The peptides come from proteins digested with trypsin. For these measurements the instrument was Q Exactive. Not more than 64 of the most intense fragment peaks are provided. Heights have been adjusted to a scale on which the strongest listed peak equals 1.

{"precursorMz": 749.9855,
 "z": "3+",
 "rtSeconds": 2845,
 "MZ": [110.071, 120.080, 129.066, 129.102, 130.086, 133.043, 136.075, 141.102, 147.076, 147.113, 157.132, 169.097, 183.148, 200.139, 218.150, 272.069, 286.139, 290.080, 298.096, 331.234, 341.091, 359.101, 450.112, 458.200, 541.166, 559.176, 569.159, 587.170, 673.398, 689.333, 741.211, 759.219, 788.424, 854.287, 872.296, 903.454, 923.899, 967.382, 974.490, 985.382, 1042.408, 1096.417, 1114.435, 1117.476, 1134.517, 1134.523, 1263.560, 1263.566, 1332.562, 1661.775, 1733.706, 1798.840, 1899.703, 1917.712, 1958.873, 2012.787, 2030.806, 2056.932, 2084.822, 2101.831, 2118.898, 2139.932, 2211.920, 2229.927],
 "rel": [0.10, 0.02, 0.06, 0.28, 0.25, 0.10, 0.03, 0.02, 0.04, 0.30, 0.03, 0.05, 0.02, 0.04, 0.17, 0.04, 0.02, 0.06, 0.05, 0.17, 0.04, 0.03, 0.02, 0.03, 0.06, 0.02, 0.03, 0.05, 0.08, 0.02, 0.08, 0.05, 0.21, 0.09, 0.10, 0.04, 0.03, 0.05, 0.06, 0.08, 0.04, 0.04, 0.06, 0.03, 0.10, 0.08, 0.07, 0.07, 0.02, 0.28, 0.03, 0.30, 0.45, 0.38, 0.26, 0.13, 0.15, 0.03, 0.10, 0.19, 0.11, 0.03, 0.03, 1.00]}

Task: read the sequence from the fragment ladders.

The precursor has m/z 749.9855 and charge 3+, which gives a neutral mass of 2246.935 Da.

With water plus a proton (19.018) as the starting point, the y ladder from the C-terminus reads:
y1 147.113: +128.095 = K
y2 218.150: +71.037 = A
y3 331.234: +113.084 = L/I
y 673.398: +342.164 = maybe R + W; order not shown
y 788.424: +115.026 = D
y 903.454: +115.030 = D
y 974.490: +71.036 = A
y 1134.523: +160.033 = C(+57.02)
y 1263.566: +129.043 = E
y 1661.775: +398.209 = a gap that this step does not resolve
y 1798.840: +137.065 = H
y 1958.873: +160.033 = C(+57.02)
y 2118.898: +160.025 = C(+57.02)
Remaining mass between the last y ion and MH+: 129.04 = E

b series, N-terminal end first, starting from the mass of a proton (1.007):
b2 290.080: +289.073 = maybe C(+57.02) + E; order not shown
b3 450.112: +160.032 = C(+57.02)
b4 587.170: +137.058 = H
b6 759.219: +172.049 = maybe D + G; order not shown
b7 872.296: +113.077 = L/I
b8 985.382: +113.086 = L/I
b9 1114.435: +129.053 = E
b 1917.712: +803.277 = a gap that this step does not resolve
b 2030.806: +113.094 = L/I
b 2101.831: +71.025 = A
Last b ion to MH+ minus water: 128.10 = K

These steps get as far as EC[Carbamidomethyl]C[Carbamidomethyl]H[172.049]LLEC[Carbamidomethyl]ADD[342.164]LAK, leaving the gaps open. Leu and Ile weigh the same, so both are written L.

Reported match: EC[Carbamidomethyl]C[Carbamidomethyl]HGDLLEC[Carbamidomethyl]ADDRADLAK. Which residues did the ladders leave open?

The gap of 172.049 is GD, calculated 172.048.
The gap of 342.164 is RAD, calculated 342.165.
Total: 2246.935 Da calculated, 2246.935 Da from the precursor.

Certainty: 0.99
Marked peaks: 110.071 (immonium H), 129.102 (y1-H2O), 130.086 (y1-NH3), 133.043 (immonium C(cam)), 147.113 (y1), 200.139 (y2-H2O), 218.150 (y2), 272.069 (b2-H2O), 286.139 (int(GDL)), 290.080 (b2), 298.096 (int(C[Carbamidomethyl]H)), 331.234 (y3), 450.112 (b3), 458.200 (int(ADDR)), 559.176 (a4), 569.159 (b4-H2O), 587.170 (b4), 673.398 (y6), 741.211 (b6-H2O), 759.219 (b6), 788.424 (y7), 854.287 (b7-H2O), 872.296 (b7), 903.454 (y8), 967.382 (b8-H2O), 974.490 (y9), 985.382 (b8), 1042.408 (b18-H2O^2), 1096.417 (b9-H2O), 1114.435 (b9), 1134.523 (y10), 1263.566 (y11), 1661.775 (y15), 1798.840 (y16), 1899.703 (b16-H2O), 1917.712 (b16), 1958.873 (y17), 2012.787 (b17-H2O), 2030.806 (b17), 2084.822 (b18-NH3), 2101.831 (b18), 2118.898 (y18)